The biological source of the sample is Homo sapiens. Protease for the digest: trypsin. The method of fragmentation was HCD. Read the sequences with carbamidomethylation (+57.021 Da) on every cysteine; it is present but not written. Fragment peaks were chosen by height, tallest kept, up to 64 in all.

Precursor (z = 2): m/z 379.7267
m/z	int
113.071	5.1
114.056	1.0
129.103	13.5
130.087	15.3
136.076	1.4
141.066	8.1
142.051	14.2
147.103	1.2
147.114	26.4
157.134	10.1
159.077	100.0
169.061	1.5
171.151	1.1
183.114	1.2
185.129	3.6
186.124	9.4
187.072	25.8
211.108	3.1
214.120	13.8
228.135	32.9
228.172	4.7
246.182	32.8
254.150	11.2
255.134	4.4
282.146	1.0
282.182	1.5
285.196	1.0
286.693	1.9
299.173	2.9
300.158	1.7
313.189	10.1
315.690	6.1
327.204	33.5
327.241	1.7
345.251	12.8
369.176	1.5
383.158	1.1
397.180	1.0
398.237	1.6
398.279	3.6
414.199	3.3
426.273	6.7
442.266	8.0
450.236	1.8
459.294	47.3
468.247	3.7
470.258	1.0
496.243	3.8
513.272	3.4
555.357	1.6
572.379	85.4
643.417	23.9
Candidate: N[Deamidated]ALNVVK (near certain)
Elemental formula: C33H59N9O11
Precursor mass error: +7.2 ppm
Explained intensity: 88%
Protein match: C-Jun-amino-terminal kinase-interacting protein 3 (MAPK8IP3, Q9UPT6)
Location: 435-441
Organism: Homo sapiens
Residues whose order the peaks leave open: none
Assignments:
- a2, 159.077
- y5, 572.379
- y4, 459.294
- LNV internal, 327.204
- LN internal, 228.135
- y2, 246.182
- y1, 147.114
- b2, 187.072
- y6, 643.417
- y1-17, 130.087
- NV internal, 214.120
- y1-18, 129.103
- y3, 345.251
- NVV internal, 313.189
- AL-28 internal, 157.134
- NV-28 internal, 186.124
- y4-17, 442.266
- LNVV internal, 426.273
- y2-18, 228.172
- b5-17, 496.243
- AL internal, 185.129
- b5, 513.272
- b4, 414.199
- ALN internal, 299.173
- y5^2, 286.693
- b3, 300.158
- y3-18, 327.241
- y5-17, 555.357
- b2-18, 169.061
- b3-18, 282.146